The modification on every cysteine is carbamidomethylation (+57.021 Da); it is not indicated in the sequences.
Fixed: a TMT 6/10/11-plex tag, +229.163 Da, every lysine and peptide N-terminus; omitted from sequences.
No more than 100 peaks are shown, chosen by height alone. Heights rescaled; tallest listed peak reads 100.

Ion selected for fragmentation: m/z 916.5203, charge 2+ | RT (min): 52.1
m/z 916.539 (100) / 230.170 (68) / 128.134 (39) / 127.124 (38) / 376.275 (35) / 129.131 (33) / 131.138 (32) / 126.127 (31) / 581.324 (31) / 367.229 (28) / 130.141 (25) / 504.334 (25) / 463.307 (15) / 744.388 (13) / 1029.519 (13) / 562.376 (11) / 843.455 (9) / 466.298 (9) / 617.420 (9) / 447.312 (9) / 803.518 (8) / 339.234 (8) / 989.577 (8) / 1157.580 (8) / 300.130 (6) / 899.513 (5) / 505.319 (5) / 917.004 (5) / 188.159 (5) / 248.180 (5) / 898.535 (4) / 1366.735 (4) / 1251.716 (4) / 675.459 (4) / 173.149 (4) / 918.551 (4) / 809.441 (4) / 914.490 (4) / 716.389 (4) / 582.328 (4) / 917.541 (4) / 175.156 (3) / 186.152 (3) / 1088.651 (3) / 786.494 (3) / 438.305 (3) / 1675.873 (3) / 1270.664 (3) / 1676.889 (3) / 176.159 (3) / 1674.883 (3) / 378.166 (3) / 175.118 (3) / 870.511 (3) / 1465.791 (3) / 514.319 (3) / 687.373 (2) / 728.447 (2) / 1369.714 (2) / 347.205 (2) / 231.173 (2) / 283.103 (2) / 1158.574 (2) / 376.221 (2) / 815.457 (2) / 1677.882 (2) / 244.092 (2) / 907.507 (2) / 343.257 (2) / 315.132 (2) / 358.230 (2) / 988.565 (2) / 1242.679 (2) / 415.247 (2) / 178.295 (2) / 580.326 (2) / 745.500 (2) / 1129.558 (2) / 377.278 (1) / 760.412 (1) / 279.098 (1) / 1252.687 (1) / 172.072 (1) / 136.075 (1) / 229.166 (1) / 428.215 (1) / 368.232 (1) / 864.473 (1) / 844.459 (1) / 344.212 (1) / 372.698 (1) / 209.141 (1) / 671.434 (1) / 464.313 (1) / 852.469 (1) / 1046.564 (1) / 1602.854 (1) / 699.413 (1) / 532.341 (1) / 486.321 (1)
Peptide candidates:
* HVDYVADQIVSK - firm
Modified residues: only the fixed ones; Formula: C77[13C]8H136N18[15N]2O24; Matched intensity: 66%; Backbone bonds with an ion: 11 of 11; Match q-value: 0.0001; Protein: DNA topoisomerase 2-alpha (Top2a, Q01320); Protein positions: 324-335; Residues the ladder does not order: none
Explained peaks:
126.127 reporter
127.124 reporter
128.134 reporter
129.131 reporter
130.141 reporter
131.138 reporter
136.075 immonium Y
230.170 cleaved tag
231.173 cleaved tag isotope
244.092 internal DQ
279.098 internal DY
315.132 internal ADQ
339.234 a1
367.229 b1
368.232 b1 isotope
376.275 y1
377.278 y1 isotope
378.166 internal VDY
428.215 internal ADQI
438.305 a2
463.307 y2
464.313 y2 isotope
466.298 b2
562.376 y3
581.324 b3
582.328 b3 isotope
675.459 y4
716.389 a4
744.388 b4
786.494 y5-NH3
803.518 y5
815.457 a5
843.455 b5
844.459 b5 isotope
907.507 prec-H2O 2+
914.490 b6
918.551 y6
989.577 y7
1029.519 b7
1088.651 y8
1157.580 b8
1158.574 b8 isotope
1251.716 y9
1270.664 b9
1366.735 y10

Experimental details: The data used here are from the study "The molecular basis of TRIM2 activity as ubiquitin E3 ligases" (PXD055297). The study covers Homo sapiens and Mus musculus. The peptides result from digestion with trypsin. Fragmentation = HCD.